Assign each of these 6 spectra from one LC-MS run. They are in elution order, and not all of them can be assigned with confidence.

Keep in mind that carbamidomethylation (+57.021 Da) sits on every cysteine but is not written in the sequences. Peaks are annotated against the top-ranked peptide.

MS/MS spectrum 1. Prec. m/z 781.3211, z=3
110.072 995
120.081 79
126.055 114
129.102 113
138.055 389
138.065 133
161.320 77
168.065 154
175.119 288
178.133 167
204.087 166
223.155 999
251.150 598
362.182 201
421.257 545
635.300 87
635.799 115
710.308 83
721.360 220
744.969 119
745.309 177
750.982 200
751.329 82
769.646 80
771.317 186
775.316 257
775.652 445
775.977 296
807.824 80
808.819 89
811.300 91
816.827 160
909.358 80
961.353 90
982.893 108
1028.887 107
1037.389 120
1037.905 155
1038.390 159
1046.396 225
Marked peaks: 175.119 y1 | 421.257 y3 | 721.360 y6 | 816.827 y16^2 | 1046.396 y20^2 | 251.150 b2 | 710.308 b6 | 811.300 b16^2 | 961.353 b19^2 | 807.824 y16-H2O^2 | 1037.389 y20-H2O^2 | 362.182 b3-H2O | 1038.390 b9-NH3 | 223.155 a2 | 775.316 prec-H2O^3 | 775.652 prec-NH3^3 | 110.072 imm. H | 120.081 imm. F
Matches:
#1 HIEQSDQGCGGGGGKDNADVFR and a calcium ion in place of two protons (+37.947 Da), position not fixed by the fragments, 40%

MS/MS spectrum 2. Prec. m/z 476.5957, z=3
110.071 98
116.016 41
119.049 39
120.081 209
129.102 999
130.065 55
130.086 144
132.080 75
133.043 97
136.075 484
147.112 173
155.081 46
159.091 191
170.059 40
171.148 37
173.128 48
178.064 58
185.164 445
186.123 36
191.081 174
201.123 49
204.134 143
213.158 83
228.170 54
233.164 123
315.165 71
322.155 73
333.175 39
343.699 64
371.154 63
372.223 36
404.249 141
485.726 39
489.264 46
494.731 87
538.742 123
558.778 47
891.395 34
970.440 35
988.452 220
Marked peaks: 147.112 y1 | 204.134 y2 | 333.175 y3 | 489.264 y5 | 891.395 y9 | 988.452 y10 | 494.731 y10^2 | 558.778 y11^2 | 213.158 b2 | 129.102 y1-H2O | 130.086 y1-NH3 | 186.123 y2-H2O | 315.165 y3-H2O | 970.440 y10-H2O | 485.726 y10-H2O^2 | 185.164 a2 | 371.154 internal PGTD
Matches:
#1 LVVKPGTDEGVEGK, 99%

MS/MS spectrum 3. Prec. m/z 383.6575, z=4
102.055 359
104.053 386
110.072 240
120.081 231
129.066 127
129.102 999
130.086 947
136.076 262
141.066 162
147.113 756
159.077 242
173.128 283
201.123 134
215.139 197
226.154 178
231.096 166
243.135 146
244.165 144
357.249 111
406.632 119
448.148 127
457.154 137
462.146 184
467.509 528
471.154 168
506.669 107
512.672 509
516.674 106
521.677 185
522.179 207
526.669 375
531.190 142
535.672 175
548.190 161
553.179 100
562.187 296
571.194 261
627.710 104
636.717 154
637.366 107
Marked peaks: 147.113 y1 | 531.190 y10^2 | 243.135 b2 | 129.102 y1-H2O | 130.086 y1-NH3 | 522.179 y10-H2O^2 | 215.139 a2 | 102.055 imm. E | 104.053 imm. M
Matches:
#1 IEEVSSGPGCEAMK with a calcium ion in place of two protons (+37.947 Da); the site is not settled, 40%

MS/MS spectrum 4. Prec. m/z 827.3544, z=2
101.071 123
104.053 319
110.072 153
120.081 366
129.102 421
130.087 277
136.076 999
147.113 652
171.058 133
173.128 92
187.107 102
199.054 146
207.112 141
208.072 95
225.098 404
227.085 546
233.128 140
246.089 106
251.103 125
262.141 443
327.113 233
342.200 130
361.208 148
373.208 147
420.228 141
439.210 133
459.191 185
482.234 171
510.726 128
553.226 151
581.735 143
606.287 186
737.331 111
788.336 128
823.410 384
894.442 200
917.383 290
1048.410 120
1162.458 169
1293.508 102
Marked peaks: 147.113 y1 | 262.141 y2 | 361.208 y3 | 606.287 y6 | 737.331 y7 | 788.336 b7 | 917.383 b8 | 1048.410 b9 | 1162.458 b11 | 1293.508 b12 | 129.102 y1-H2O | 130.087 y1-NH3 | 227.085 b2-H2O | 246.089 internal MGG | 101.071 imm. Q | 104.053 imm. M | 120.081 imm. F
Matches:
#1 M[Oxidation]PQAS[Dehydrated]FQEMGGMVDK, 35%
#2 M[Oxidation]PQASFQE[Dehydrated]MGGMVDK, 10%

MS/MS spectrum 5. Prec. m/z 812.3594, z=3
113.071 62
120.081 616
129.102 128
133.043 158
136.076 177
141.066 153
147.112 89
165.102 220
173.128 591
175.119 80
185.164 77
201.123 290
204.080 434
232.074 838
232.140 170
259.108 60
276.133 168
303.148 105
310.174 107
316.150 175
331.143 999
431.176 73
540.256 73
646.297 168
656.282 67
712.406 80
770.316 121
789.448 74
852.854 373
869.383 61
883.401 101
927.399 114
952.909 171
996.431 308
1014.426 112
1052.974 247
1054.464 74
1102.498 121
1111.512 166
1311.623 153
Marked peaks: 175.119 y1 | 232.140 y2 | 852.854 y16^2 | 952.909 y18^2 | 996.431 y19^2 | 1052.974 y20^2 | 1102.498 y21^2 | 232.074 b2 | 331.143 b3 | 133.043 a1 | 204.080 a2 | 303.148 a3 | 173.128 internal IS-CO | 201.123 internal IS | 276.133 internal FQ | 120.081 imm. F
Matches:
#1 CAVISSIPAGTSSTFQCPGMEGR, carrying a sodium ion in place of a proton (+21.982 Da) at an undetermined site, 40%

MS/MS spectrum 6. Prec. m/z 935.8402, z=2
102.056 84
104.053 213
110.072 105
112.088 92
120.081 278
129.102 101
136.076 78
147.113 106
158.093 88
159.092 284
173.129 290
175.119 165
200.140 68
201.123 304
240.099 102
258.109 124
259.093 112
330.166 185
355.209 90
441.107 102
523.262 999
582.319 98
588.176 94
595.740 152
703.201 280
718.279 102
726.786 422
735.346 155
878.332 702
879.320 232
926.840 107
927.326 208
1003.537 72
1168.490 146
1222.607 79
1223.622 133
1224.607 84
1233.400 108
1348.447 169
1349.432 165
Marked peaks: 175.119 y1 | 523.262 y5 | 735.346 y7 | 1168.490 y10 | 441.107 b4 | 588.176 b5 | 703.201 b6 | 1233.400 b10 | 158.093 y1-NH3 | 926.840 prec-H2O^2 | 927.326 prec-NH3^2 | 104.053 imm. M | 112.088 imm. R-NH3 | 120.081 imm. F
Matches:
#1 DGMDFDCLCPDGFSGR with a sodium ion in place of a proton (+21.982 Da) (unlocalised), 40%

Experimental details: Sample species: Salmo salar. Naive Atlantic salmon were challenged with the amoeba Paramoeba perurans, the cause of amoebic gill disease, and gill and serum were sampled from unchallenged controls and at 2, 3, 4, 7, 9, 11 and 14 days post-inoculation (four fish per timepoint). Label-free proteomics compared each timepoint with naive controls to characterise the early host immune response. This deposit holds serum runs only. Enzyme: trypsin. Acquisition: HCD on Q Exactive.